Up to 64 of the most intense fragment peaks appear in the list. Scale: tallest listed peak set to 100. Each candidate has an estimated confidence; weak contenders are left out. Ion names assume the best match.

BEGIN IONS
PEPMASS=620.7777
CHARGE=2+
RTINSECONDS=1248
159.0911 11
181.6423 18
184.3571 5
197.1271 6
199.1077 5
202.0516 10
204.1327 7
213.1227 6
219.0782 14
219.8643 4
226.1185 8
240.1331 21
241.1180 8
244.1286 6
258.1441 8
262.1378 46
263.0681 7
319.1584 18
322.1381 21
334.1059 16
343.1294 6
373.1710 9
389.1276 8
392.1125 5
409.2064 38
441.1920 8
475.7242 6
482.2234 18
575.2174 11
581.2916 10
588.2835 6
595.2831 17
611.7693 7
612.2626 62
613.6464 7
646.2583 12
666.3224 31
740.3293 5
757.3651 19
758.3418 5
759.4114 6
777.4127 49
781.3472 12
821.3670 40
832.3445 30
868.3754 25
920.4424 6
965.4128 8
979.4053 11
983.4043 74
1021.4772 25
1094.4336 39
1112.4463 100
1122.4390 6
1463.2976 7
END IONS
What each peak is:
262.1378  y2
409.2064  y3
595.2831  y4
666.3224  y5
781.3472  y6
868.3754  y7
983.4043  y8
1112.4463  y9
258.1441  b2
373.1710  b3
575.2174  b5
646.2583  b6
832.3445  b7
979.4053  b8
1094.4336  b9
244.1286  y2-H2O
240.1331  b2-H2O
241.1180  b2-NH3
611.7693  precursor-H2O++
612.2626  precursor-NH3++
389.1276  int. DSDA
159.0911  immonium W
Top candidate: KEDSDAWFDK [99%]
Mods: none
Matched intensity: 60%
Bonds covered: 9 of 9
Protein match: Endoplasmic reticulum junction formation protein lunapark (LNP1, P38878)
Organism: Saccharomyces cerevisiae
Neutral mass: 1239.541 Da
Order taken from the database: none

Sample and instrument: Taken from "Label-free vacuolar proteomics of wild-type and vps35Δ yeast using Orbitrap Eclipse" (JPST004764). Sample species: Saccharomyces cerevisiae. Sample conditions: strain: BY4741; material: isolated vacuoles; genotype: vps35 deletion; time: stationary phase. Digestion of the proteins employed trypsin. The instrument was Orbitrap Eclipse, and the fragmentation method was HCD.